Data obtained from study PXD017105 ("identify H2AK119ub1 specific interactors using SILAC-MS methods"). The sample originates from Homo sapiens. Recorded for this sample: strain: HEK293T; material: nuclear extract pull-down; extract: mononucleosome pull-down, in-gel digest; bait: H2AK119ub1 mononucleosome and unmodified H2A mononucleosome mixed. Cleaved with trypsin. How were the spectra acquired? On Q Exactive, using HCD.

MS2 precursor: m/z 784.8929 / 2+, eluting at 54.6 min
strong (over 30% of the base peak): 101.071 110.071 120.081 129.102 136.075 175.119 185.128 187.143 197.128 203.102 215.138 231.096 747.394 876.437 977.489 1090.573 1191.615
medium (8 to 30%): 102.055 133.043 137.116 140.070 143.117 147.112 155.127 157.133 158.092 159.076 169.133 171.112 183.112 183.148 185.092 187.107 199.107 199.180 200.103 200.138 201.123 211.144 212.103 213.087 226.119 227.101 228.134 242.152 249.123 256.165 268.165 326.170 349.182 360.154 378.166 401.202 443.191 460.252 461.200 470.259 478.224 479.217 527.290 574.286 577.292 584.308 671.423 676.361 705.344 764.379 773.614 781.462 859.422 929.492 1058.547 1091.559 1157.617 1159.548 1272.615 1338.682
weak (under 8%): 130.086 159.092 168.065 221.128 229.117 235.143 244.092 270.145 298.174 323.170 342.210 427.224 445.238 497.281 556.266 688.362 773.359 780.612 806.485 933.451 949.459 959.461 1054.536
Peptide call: TEFTLTEAVVESSR
Assignment confidence: secure, 99%
Modified residues: none
Molecular formula: C67H109N17O26
Calculated mass: 1567.7730 Da
Precursor error: -1.1 ppm
Share of listed intensity explained: 56%
Bonds covered: 11 of 13
Source protein: Telomeric repeat-binding factor 2 (TERF2, Q15554)
Location: 183-196
Species: Homo sapiens
Precursor neutral mass: 1567.771 Da
Order taken from the database: T1-E2
Ions assigned:
y9 977.489
b2 231.096
immonium F 120.081
a2 203.102
TL-CO internal 187.143
y7 747.394
y10 1090.573
TL internal 215.138
y8 876.437
y1 175.119
y11 1191.615
TL-H2O internal 197.128
y6 676.361
y5 577.292
b4-H2O 461.200
FT internal 249.123
b3 378.166
y3 349.182
y12 1338.682
y4 478.224
b10 1091.559
immonium E 102.055
b3-H2O 360.154
y8-NH3 859.422
b4 479.217
AV-CO internal 143.117
VE-CO internal 201.123
b5-H2O 574.286
AV internal 171.112
b2-H2O 213.087
TEAV internal 401.202
y1-NH3 158.092
VE internal 229.117
FT-CO internal 221.128